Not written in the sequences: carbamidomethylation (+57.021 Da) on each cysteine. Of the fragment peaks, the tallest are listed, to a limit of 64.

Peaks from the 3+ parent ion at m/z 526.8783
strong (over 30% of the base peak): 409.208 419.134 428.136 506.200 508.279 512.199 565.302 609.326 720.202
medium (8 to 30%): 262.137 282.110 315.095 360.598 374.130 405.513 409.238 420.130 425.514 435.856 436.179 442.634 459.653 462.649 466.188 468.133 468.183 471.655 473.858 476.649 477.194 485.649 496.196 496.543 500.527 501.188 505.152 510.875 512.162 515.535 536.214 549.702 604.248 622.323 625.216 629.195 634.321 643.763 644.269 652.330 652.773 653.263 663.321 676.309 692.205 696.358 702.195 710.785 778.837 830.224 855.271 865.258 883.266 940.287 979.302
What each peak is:
* 262.137 = y2
* 409.208 = y3
* 508.279 = y4
* 609.326 = y5
* 696.358 = y6
* 720.202 = b6
* 360.598 = b6(2+)
* 883.266 = b7
* 485.649 = b8(2+)
* 702.195 = b6-H2O
* 865.258 = b7-H2O
* 476.649 = b8-H2O(2+)
* 692.205 = a6
* 855.271 = a7
* 466.188 = int(PHAC)
Call: DDPHACYSTVFDK plus an aluminium ion in place of three protons (+23.958 Da), site not determined
Estimated confidence: 90%
Could also be: n/a
Protein match: Albumin (ALB, P02769)
Protein's organism: Bos taurus
Neutral mass: 1577.613 Da

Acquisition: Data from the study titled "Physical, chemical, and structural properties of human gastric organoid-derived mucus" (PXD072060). Organisms in this study: Homo sapiens and Sus scrofa domesticus. Recorded for this sample: material: bioengineered gastric mucus (organoid air-liquid interface monolayer); strain: gastric organoid. Protease used: trypsin. Acquisition instrument: Bruker Daltonics timsTOF series.